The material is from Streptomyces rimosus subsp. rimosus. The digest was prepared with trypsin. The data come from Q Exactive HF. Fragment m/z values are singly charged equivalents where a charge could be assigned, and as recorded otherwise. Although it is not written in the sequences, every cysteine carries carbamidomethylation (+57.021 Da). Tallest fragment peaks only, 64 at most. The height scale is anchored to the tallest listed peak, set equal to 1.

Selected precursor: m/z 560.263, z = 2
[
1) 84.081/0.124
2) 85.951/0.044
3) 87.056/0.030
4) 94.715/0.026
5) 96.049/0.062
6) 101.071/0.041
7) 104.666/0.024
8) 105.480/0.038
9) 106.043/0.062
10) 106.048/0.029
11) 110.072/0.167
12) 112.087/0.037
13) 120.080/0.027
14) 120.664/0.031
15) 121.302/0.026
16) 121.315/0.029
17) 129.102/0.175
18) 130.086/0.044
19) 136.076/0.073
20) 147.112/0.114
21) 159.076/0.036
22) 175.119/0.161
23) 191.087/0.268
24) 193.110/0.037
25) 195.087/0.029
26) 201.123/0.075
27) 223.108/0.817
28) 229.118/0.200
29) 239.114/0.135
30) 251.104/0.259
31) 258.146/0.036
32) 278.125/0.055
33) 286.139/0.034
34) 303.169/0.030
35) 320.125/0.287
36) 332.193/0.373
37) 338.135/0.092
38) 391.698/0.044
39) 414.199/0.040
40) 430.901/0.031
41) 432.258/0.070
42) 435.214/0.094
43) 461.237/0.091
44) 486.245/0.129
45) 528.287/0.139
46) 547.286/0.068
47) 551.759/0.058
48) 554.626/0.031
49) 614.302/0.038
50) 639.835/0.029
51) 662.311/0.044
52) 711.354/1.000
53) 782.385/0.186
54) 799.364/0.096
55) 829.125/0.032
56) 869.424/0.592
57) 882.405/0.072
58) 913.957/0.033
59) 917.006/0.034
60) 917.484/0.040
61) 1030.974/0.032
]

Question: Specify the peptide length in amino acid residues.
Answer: Residues: 10.

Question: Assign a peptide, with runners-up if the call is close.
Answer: {"SYSAPQHSSR": "99%"}

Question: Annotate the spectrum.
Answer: 711.354: y_6 | 223.108: a_2 | 869.424: y_8 | 320.125: b_3-H2O | 251.104: b_2 | 782.385: y_7 | 110.072: imm(H) | 175.119: y_1 | 486.245: y_4 | 435.214: y_8^2+ | 338.135: b_3 | 136.076: imm(Y) | 391.698: y_7^2+ | 101.071: imm(Q) | 614.302: y_5 | 112.087: imm(R-NH3) | 159.076: SA internal

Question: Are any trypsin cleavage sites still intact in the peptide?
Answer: Zero.

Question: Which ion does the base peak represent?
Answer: The signal at m/z 711.354 is annotated y_6: the last 6 residues (PQHSSR), charge 1+.

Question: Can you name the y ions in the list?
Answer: y1, y4, y5, y6, y7 and y8.

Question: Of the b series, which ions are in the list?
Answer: b2 and b3.